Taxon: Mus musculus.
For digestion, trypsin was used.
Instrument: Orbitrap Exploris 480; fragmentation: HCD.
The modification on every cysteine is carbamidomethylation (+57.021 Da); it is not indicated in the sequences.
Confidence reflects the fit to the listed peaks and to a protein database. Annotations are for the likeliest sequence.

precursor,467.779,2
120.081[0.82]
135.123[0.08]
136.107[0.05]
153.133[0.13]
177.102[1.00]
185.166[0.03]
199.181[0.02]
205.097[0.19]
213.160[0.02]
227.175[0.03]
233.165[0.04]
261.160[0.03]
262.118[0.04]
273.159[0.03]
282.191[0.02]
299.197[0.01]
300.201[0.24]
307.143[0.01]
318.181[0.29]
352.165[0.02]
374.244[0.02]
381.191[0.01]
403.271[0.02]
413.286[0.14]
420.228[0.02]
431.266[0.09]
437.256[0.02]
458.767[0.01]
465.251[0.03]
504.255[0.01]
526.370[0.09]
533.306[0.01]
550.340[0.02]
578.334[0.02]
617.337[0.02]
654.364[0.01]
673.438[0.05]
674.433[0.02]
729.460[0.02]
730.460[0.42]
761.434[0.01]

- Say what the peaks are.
  * 153.13 = y1
* 300.20 = y2
* 413.29 = y3
* 526.37 = y4
* 673.44 = y5
* 730.46 = y6
* 205.10 = b2
* 262.12 = b3
* 135.12 = y1-H2O
* 136.11 = y1-NH3
* 282.19 = y2-H2O
* 177.10 = a2
* 199.18 = IL-CO internal
* 227.18 = IL internal
* 233.17 = FI-CO internal
* 261.16 = FI internal
* 318.18 = GFI internal
* 352.17 = FGF internal
* 374.24 = FIL internal
* 431.27 = GFIL internal
* 465.25 = FGFI internal
* 120.08 = imm(F)

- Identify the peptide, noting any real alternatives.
  GFGFILFK[+6.0201] (almost certain, 99%)

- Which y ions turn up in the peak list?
  y1, y2, y3, y4, y5 and y6.

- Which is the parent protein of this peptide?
  Heterogeneous nuclear ribonucleoprotein A/B (Hnrnpab, Q99020), residues 117 to 124.

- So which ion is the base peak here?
  The signal at m/z 177.102 is annotated a2: the first 2 residues (GF), charge 1+, minus CO.